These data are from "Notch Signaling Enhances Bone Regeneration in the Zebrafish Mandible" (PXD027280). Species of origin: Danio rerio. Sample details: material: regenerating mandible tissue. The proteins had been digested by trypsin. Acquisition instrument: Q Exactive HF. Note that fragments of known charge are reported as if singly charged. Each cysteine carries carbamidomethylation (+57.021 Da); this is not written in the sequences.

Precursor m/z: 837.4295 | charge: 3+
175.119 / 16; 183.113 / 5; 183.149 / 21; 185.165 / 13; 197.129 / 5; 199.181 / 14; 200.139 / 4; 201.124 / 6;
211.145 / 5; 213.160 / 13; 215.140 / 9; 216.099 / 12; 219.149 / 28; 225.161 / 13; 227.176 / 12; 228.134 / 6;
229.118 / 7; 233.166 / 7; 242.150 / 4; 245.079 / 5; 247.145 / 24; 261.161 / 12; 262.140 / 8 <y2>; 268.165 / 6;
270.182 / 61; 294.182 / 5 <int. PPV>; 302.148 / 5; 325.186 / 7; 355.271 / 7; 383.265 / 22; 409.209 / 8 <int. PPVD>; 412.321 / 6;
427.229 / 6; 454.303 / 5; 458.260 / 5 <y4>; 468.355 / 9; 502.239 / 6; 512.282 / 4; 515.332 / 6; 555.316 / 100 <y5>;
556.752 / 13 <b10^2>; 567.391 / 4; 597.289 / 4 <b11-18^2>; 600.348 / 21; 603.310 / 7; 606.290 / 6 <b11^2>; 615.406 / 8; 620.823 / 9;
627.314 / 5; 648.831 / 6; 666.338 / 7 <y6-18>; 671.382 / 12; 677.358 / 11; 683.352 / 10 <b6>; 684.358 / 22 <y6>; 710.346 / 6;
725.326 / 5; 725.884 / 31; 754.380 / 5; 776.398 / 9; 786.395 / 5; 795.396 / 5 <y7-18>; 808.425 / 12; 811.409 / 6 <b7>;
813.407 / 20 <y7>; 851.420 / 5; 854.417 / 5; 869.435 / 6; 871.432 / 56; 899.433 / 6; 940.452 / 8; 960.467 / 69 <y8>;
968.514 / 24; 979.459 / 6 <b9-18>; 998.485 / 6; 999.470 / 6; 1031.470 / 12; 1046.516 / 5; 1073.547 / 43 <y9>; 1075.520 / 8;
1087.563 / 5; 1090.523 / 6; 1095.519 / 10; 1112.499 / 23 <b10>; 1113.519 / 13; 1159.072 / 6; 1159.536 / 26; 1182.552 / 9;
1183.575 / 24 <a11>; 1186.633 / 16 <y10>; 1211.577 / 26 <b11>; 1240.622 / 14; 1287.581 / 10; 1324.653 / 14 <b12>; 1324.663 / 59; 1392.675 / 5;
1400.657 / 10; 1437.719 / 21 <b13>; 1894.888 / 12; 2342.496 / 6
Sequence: FHGILDQGEDVLIIFEEPPVDK (confidence 0.99)
Elemental formula: C116H176N26O36 | Bonds covered: 12 of 21 | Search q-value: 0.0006 | Protein: 26S proteasome non-ATPase regulatory subunit 11B (psmd11b, F1QGH9) | Position in protein: 374-395 | Measured neutral mass: 2509.267 Da